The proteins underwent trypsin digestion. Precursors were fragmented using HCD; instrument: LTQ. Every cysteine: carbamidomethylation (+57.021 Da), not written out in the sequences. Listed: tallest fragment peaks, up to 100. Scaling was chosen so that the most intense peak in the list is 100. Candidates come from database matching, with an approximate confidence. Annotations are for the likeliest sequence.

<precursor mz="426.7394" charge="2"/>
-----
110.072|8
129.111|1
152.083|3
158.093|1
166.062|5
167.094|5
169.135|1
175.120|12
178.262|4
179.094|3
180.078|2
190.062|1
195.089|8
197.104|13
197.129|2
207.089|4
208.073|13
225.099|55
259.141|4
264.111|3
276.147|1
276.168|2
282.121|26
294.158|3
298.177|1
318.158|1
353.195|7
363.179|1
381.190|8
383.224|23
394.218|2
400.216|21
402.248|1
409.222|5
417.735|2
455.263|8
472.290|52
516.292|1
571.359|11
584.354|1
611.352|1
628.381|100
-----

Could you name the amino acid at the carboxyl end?
Arginine (R)

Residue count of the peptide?
Residue count: 8.

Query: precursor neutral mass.
851.464 Da [(m/z − 1.00728) × 2].

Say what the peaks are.
- imm. H, 110.072
- y1-NH3, 158.093
- int(HG-CO), 167.094
- int(VP-CO), 169.135
- y1, 175.120
- int(HG), 195.089
- a2, 197.104
- int(VP), 197.129
- b2-H2O, 207.089
- b2, 225.099
- y2-NH3, 259.141
- b3-H2O, 264.111
- y2, 276.168
- b3, 282.121
- int(HGV), 294.158
- int(PVT), 298.177
- a4, 353.195
- b4-H2O, 363.179
- b4, 381.190
- y7++, 383.224
- precursor-H2O++, 417.735
- y4-NH3, 455.263
- y4, 472.290
- y5, 571.359
- y6-NH3, 611.352
- y6, 628.381

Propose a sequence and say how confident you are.
SHGVPVTR (confidence 0.99)